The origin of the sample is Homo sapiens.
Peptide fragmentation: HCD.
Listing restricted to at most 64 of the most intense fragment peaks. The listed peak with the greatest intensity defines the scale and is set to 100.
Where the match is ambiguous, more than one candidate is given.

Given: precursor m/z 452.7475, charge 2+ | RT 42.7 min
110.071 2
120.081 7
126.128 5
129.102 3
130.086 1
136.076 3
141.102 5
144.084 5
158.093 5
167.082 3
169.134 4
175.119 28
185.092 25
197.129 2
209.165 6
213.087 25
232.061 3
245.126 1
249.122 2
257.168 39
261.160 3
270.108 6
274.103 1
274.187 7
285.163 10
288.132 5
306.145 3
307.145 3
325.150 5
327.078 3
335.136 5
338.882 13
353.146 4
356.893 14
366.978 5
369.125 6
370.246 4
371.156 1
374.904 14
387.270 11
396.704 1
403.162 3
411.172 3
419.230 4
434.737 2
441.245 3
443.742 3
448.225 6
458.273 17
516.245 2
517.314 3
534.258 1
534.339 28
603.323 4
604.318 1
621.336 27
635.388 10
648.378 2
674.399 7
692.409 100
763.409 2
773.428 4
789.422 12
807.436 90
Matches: {"PDGTFLVR": "99%"}
Mods: none; Molecular formula: C41H65N11O12; Observed mass: 903.480 Da; Residues whose order the peaks leave open: none
Annotation: 175.119 y1, 274.187 y2, 387.270 y3, 534.339 y4, 635.388 y5, 692.409 y6, 807.436 y7, 213.087 b2, 270.108 b3, 371.156 b4, 158.093 y1-17, 370.246 y3-17, 517.314 y4-17, 674.399 y6-18, 789.422 y7-18, 353.146 b4-18, 185.092 a2, 443.742 prec-18^2, 249.122 TF internal, 261.160 FL internal, 274.103 DGT internal, 288.132 GTF-18 internal, 306.145 GTF internal, 419.230 GTFL internal, 120.081 F immonium